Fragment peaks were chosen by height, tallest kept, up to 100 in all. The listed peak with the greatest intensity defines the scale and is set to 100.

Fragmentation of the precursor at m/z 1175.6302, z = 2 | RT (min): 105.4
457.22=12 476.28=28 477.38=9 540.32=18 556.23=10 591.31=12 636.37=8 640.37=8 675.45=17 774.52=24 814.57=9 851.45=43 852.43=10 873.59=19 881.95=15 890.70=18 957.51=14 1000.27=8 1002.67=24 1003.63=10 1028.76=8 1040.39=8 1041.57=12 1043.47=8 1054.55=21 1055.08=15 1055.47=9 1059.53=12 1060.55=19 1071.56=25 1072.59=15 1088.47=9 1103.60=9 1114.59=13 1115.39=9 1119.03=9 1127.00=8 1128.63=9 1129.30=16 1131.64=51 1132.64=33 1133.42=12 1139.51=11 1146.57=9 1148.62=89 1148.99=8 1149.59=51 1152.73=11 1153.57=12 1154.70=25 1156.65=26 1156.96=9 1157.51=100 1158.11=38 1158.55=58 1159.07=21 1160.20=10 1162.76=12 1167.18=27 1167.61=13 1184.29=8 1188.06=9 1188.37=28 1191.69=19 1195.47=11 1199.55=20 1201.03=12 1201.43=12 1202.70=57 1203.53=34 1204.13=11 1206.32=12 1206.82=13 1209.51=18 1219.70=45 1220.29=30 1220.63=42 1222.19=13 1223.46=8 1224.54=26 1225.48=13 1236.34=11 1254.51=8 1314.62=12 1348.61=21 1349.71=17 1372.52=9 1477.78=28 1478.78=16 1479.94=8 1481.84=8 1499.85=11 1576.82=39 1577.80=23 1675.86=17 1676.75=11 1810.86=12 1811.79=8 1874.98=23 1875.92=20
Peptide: NQK[+304.2054]VVEEAPSIFLDAETR
Chance of being right: 99%
Close rivals: none in contention
Monoisotopic mass: 2349.2483 Da; Precursor error: -1.0 ppm; Explained intensity: 40%; Cleavages seen: 9 of 17; Protein: Propionyl-CoA carboxylase alpha chain, mitochondrial (PCCA, P05165); Species: Homo sapiens; Neutral mass: 2349.246 Da
Ion assignments: y4 = 476.28, y5 = 591.31, y7 = 851.45, y10 = 1148.62, y11 = 1219.70, y12 = 1348.61, y13 = 1477.78, y14 = 1576.82, y15 = 1675.86, b3 = 675.45, b4 = 774.52, b5 = 873.59, b6 = 1002.67, b7 = 1131.64, b8 = 1202.70, b11 = 1499.85, b14 = 1874.98, b7-17 = 1114.59, b11-18 = 1481.84, a7 = 1103.60, y4 isotope = 477.38, y7 isotope = 852.43, b6 isotope = 1003.63, b7 isotope = 1132.64, b8 isotope = 1203.53, y12 isotope = 1349.71, y13 isotope = 1478.78, y14 isotope = 1577.80, y15 isotope = 1676.75, b14 isotope = 1875.92

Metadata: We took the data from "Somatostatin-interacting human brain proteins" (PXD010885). The sample derives from Homo sapiens. Recorded for this sample: material: brain frontal lobe extract; clinical group: non-dementia postmortem; extract: streptavidin affinity capture eluate with biotinylated somatostatin peptide baits; mixed baits: SST28, SST14, SST14Δ7–10 control. The protease used was trypsin. The instrument was Orbitrap Fusion ETD, and the fragmentation method was CID. Fragment masses are of low resolution, good to about 0.5 m/z.